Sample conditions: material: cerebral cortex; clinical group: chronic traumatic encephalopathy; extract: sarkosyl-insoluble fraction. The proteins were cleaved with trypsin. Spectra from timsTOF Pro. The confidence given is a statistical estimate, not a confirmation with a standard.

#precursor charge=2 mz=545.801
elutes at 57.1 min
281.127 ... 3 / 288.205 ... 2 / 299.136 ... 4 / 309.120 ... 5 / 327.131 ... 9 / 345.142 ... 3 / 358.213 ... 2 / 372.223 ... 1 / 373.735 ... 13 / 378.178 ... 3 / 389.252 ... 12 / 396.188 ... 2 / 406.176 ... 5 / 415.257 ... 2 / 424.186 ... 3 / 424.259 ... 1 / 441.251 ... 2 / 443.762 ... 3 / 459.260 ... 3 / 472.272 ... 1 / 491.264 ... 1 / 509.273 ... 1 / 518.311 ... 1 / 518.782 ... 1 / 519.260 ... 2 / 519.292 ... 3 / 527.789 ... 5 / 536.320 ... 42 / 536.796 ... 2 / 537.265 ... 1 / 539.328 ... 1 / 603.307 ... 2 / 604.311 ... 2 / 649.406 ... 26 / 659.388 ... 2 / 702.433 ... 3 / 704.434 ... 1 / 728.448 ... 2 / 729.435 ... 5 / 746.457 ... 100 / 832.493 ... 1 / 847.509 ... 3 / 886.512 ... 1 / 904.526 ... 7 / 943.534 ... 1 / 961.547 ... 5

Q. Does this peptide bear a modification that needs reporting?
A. No, none.

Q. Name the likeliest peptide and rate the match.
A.
1. EGGTPLFTLR 0.99

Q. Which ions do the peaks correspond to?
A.
mz,ion
288.205,y2
389.252,y3
536.320,y4
649.406,y5
746.457,y6
373.735,y6++
847.509,y7
424.259,y7++
904.526,y8
961.547,y9
345.142,b4
372.223,y3-NH3
518.311,y4-H2O
519.292,y4-NH3
728.448,y6-H2O
729.435,y6-NH3
415.257,y7-H2O++
886.512,y8-H2O
443.762,y8-H2O++
943.534,y9-H2O
472.272,y9-H2O++
327.131,b4-H2O
424.186,b5-H2O
537.265,b6-H2O
536.796,prec-H2O++
358.213,int PLF
459.260,int TPLF

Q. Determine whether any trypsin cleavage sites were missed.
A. No missed sites.

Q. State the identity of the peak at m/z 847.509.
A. Ion y7 is the peak at m/z 847.509: the last 7 residues (TPLFTLR), charge 1+.

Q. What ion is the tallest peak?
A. Ion: y6. m/z: 746.457. Corresponds to the last 6 residues (PLFTLR), charge 1+.

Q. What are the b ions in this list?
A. b4.